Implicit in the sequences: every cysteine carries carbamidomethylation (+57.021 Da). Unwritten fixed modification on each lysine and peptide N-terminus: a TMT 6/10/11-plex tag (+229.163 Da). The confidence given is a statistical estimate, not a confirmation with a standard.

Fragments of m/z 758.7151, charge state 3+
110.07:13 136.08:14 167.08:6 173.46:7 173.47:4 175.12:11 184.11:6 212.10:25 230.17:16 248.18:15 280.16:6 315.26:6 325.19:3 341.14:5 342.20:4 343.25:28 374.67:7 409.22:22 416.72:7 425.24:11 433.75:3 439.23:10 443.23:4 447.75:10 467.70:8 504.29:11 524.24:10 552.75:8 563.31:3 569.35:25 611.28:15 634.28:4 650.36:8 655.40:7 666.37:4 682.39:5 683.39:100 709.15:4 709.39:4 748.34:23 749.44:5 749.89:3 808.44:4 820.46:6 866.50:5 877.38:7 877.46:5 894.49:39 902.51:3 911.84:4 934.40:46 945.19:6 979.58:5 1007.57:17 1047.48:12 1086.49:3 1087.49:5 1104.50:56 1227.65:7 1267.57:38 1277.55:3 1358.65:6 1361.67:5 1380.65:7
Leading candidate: LPENPNLYGLGEHSDSFR - secure
Bond coverage: 14 of 17 | Stretches of unproven order: P2-E3, P5-N6, S16-F17
Marked peaks:
* 683.39 = b4
* 1104.50 = y10
* 934.40 = y8
* 894.49 = b6
* 1267.57 = y11
* 343.25 = b1
* 569.35 = b3
* 212.10 = int NP
* 748.34 = y6
* 409.22 = y3
* 1007.57 = b7
* 230.17 = cleaved tag
* 611.28 = y5
* 136.08 = imm(Y)
* 110.07 = imm(H)
* 1047.48 = y9
* 175.12 = y1
* 524.24 = y4
* 552.75 = y10 2+
* 467.70 = y8 2+
* 1380.65 = y12
* 655.40 = a4
* 877.38 = y7
* 374.67 = y6 2+
* 1227.65 = b9
* 184.11 = int NP-CO
* 315.26 = a1
* 341.14 = int PEN
* 979.58 = a7
* 866.50 = a6
* 877.46 = b6-NH3
* 634.28 = y11 2+
* 666.37 = b4-NH3
* 325.19 = int PNL
* 1086.49 = y10-H2O

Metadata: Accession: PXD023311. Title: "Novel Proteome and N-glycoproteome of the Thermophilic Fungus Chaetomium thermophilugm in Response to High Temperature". In terms of species, the sample is from Thermochaetoides thermophila. Enzymatic digestion was performed using trypsin. The measurements used Q Exactive Plus as the mass spectrometer and HCD for fragmentation.